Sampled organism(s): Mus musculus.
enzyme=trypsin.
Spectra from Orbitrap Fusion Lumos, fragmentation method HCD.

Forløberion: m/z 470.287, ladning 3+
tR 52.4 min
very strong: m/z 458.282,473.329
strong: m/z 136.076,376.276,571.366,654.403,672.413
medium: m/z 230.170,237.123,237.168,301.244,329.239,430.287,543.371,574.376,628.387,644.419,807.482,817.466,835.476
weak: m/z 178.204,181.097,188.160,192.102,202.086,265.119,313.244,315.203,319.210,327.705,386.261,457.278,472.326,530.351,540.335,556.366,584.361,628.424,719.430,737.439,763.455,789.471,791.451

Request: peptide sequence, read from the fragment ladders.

At charge 3+, a precursor m/z of 470.287 gives a neutral mass of 1407.839 Da.

y series, C-terminal residue first, counted from water plus a proton (19.018):
y1 376.276: +357.258 = K(+229.16)
y2 473.329: +97.053 = P
y3 574.376: +101.047 = T
y4 737.439: +163.063 = Y
How far from the last y ion to MH+? 671.41 = a gap, not read here

b ladder, read from the N-terminal end, beginning with a proton (1.007):
b1 329.239: +328.232 = V with the terminal +229.16
b2 458.282: +129.043 = E
b3 571.366: +113.084 = L/I
b4 672.413: +101.047 = T
b5 835.476: +163.063 = Y
Whole peptide (MH+, less water) minus the last b ion: 555.36 = a gap, not read here

Answer: the peptide is [TMT6plex]-VEITYTPK[TMT6plex], with calculated mass 1407.838 Da. The masses do not tell L from I, so that choice is not read from the ladders.

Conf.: 0.99
Peak assignments: {"473.329": "y2", "458.282": "b2", "672.413": "b4", "136.076": "imm. Y", "654.403": "b4-H2O", "376.276": "y1", "571.366": "b3", "230.170": "intact tag", "237.168": "y2++", "329.239": "b1", "543.371": "a3", "644.419": "a4", "430.287": "a2", "301.244": "a1", "835.476": "b5", "807.482": "a5", "817.466": "b5-H2O", "237.123": "int(TY-CO)", "574.376": "y3", "265.119": "int(TY)", "719.430": "y4-H2O", "737.439": "y4", "556.366": "y3-H2O"}